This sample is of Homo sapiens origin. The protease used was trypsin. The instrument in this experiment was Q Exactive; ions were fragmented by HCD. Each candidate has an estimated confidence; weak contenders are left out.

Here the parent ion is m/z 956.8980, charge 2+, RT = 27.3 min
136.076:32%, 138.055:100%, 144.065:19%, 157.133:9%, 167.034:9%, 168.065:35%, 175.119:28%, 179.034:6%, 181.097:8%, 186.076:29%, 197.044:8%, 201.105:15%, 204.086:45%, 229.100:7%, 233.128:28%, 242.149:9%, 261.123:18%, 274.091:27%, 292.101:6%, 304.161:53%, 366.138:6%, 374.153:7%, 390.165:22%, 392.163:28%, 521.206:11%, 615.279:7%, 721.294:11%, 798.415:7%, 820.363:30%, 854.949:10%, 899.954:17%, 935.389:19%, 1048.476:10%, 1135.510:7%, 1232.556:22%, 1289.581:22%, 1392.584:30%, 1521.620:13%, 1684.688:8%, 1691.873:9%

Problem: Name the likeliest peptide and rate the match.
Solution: MPYECGPSLDVCAQDER
Chance of being right: 99%
Also possible: none

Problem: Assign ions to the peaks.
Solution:
m/z 136.076: immonium Y
m/z 175.119: y1
m/z 201.105: a2
m/z 229.100: b2
m/z 233.128: internal PY-28
m/z 261.123: internal PY
m/z 304.161: y2
m/z 374.153: b3-18
m/z 390.165: internal PYE
m/z 392.163: b3
m/z 521.206: b4
m/z 615.279: internal PSLDVC
m/z 721.294: y6
m/z 820.363: y7
m/z 935.389: y8
m/z 1048.476: y9
m/z 1135.510: y10
m/z 1232.556: y11
m/z 1289.581: y12
m/z 1392.584: y13
m/z 1521.620: y14
m/z 1684.688: y15

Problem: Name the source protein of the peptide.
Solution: Complement component C7 (C7, P10643), residues 717 to 733.

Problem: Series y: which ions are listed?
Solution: y1, y2, y6, y7, y8, y9, y10, y11, y12, y13, y14 and y15.

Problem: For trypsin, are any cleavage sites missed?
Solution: None were missed.